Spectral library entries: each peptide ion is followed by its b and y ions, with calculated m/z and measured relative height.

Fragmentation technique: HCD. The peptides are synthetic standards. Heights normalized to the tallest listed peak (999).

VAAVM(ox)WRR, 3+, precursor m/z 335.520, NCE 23
171.113	80	b2
175.119	30	y1
382.205	40	y5++
417.724	559	y6++
453.242	999	y7++

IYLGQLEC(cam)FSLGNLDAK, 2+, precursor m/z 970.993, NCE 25
147.113	100	y1
218.150	260	y2
277.155	999	b2
333.177	280	y3
390.239	210	b3
446.261	150	y4
447.260	110	b4
560.304	120	y5
575.319	300	b5
617.325	549	y6
683.837	20	y12++
688.403	210	b6
730.409	220	y7
747.867	50	y13++
776.377	90	y14++
817.445	529	b7
832.919	470	y15++
914.451	100	y16++
964.510	230	y9
977.476	40	b8
1124.541	460	y10
1211.577	40	b10
1253.583	539	y11
1324.661	30	b11
1366.667	360	y12
1381.682	10	b12
1494.726	80	y13
1495.725	80	b13
1551.747	300	y14
1608.809	30	b14
1664.831	90	y15
1723.836	20	b15

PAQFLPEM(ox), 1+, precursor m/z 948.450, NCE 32
166.053	150	y1
169.097	70	b2
295.096	60	y2
297.156	999	b3
392.149	789	y3
444.224	929	b4
505.233	140	y4
557.308	310	b5
654.361	40	b6
783.404	20	b7

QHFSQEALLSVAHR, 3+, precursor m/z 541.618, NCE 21
175.119	83	y1
266.125	125	b2
285.161	166	y5++
312.178	125	y2
341.703	291	y6++
379.167	42	b6++
383.215	333	y3
398.245	125	y7++
414.685	208	b7++
433.764	42	y8++
471.227	208	b8++
482.283	250	y4
527.769	125	b9++
569.315	999	y5
571.285	83	b10++
605.831	166	y11++
679.365	458	y12++
795.484	125	y7
828.363	166	b7
941.448	166	b8